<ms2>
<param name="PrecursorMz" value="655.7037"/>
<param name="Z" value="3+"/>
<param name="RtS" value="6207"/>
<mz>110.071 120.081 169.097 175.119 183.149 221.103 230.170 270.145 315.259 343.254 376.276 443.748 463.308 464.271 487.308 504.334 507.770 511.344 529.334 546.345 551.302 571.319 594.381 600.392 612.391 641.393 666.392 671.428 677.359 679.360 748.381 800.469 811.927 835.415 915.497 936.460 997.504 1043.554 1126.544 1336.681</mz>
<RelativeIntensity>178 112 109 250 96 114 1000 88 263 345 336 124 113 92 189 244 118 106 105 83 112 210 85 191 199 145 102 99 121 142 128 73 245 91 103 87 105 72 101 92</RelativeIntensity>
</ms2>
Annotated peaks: 175.119 y1 | 230.170 intact tag | 270.145 internal-PAT | 315.259 a1 | 343.254 b1 | 507.770 y9^2+ | 511.344 b3 | 571.319 y5 | 594.381 b4-18 | 612.391 b4 | 677.359 y12^2+ | 811.927 y15^2+ | 997.504 y9-17 | 1126.544 y10-17 | 1336.681 y12-17
Candidate: [TMT6plex]-LPATPLETGERPLGER - 0.90
Modifications: a TMT 6/10/11-plex tag on the N-terminus | Elemental formula: C83[13C]4H146N23[15N]O27 | Error: -0.1 ppm | Bonds covered: 6 of 15 | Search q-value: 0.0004
Likely interfering peptide: [TMT6plex]-GTVLAEDQLAQM[Oxidation]SK[TMT6plex]/3 at m/z 655.70, with 376.276 y1 | 463.308 y2 | 487.308 b3 | 600.392 b4 | 671.428 b5 | 800.469 b6 | 915.497 b7 | 1043.554 b8

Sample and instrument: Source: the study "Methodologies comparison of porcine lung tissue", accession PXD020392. Sample species: Sus scrofa domesticus. The sample: material: lung tissue; tmt mix: control and hydrogen sulfide inhalation lung samples; fraction: fraction 4. The enzyme used for digestion was trypsin. The peptide ions were fragmented by HCD; the mass spectrometer was Orbitrap Fusion Lumos.